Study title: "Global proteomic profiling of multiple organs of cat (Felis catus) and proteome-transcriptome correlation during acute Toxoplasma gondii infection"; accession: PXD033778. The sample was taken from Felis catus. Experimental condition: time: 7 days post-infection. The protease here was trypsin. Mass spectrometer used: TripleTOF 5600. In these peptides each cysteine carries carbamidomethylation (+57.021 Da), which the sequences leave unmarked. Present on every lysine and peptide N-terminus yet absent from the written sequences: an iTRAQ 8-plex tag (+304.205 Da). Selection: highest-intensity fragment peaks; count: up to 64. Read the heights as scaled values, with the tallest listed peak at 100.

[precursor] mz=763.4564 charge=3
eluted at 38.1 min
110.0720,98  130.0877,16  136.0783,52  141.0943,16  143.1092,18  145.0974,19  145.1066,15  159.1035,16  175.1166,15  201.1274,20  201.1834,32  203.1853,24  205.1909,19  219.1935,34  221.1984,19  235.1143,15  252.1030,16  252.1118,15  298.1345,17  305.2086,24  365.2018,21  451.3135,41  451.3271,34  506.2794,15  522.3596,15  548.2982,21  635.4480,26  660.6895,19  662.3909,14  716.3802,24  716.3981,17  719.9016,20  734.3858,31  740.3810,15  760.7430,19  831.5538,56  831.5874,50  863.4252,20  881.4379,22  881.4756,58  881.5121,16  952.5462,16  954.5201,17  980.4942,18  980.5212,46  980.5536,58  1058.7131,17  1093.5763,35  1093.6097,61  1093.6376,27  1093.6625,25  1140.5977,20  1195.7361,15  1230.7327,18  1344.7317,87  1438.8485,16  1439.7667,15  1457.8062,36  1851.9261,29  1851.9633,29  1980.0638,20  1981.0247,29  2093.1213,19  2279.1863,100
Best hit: NEVSFVIHNLPVLAK 99%
Mods: only the fixed ones | Chemical formula: C92[13C]14H174N26[15N]2O27 | Monoisotopic mass: 2287.3514 Da | Precursor error: -1.7 ppm | Bonds covered: 10 of 14 | Organism: Felis catus | Precursor neutral mass: 2287.347 Da
Fragment annotation:
451.3135	y1+
522.3596	y2+
635.4480	y3+
831.5538	y5+
1195.7361	y8+
548.2982	b2+
734.3858	b4+
881.4756	b5+
980.5212	b6+
1093.6097	b7+
1344.7317	b9+
1457.8062	b10+
716.3802	b4-H2O+
1439.7667	b10-H2O+
110.0720	immonium H
305.2086	whole tag